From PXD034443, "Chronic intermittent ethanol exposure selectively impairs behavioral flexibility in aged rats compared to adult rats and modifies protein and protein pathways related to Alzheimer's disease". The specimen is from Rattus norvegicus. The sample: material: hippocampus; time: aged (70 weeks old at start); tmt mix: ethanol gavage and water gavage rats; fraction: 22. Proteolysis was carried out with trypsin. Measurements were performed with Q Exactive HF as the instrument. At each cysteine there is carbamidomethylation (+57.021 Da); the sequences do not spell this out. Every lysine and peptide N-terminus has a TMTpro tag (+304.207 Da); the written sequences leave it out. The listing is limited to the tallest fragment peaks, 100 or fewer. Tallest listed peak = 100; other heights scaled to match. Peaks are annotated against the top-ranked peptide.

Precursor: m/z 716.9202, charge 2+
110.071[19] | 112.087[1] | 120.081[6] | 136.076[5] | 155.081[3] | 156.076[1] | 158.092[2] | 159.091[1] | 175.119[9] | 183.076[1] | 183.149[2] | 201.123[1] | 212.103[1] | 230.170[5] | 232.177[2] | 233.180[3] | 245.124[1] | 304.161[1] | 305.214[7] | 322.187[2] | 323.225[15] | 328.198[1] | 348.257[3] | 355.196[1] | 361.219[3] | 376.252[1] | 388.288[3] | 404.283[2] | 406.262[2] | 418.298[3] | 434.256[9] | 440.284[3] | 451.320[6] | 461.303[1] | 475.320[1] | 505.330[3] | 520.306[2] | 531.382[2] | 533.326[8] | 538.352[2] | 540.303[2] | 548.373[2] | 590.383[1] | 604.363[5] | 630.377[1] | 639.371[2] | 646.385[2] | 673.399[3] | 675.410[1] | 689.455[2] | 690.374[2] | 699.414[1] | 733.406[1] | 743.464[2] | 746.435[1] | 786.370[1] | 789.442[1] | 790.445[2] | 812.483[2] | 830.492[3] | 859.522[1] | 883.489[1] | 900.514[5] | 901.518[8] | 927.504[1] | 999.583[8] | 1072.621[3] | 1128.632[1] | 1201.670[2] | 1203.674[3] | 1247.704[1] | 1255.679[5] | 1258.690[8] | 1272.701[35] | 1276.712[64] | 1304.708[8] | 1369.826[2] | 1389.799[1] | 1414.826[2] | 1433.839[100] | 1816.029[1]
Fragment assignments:
| m/z | ion |
|---|---|
| 112.087 | imm R-NH3 |
| 158.092 | y1-NH3 |
| 175.119 | y1 |
| 245.124 | y2-NH3 |
| 305.214 | whole tag |
| 361.219 | y3 |
| 406.262 | a1 |
| 434.256 | b1 |
| 505.330 | a2 |
| 533.326 | b2 |
| 630.377 | b3 |
| 690.374 | y6 |
| 743.464 | b4 |
| 812.483 | b5-H2O |
| 830.492 | b5 |
| 883.489 | y8-NH3 |
| 900.514 | y8 |
| 999.583 | y9 |
| 1072.621 | b7 |
Proposed sequence: EVPISLEVSR
Conf.: 90%
Formula: C57[13C]7H110N14[15N]2O20 | Calculated monoisotopic mass: 1431.8258 Da | Intensity explained: 16% | Neutral mass: 1431.826 Da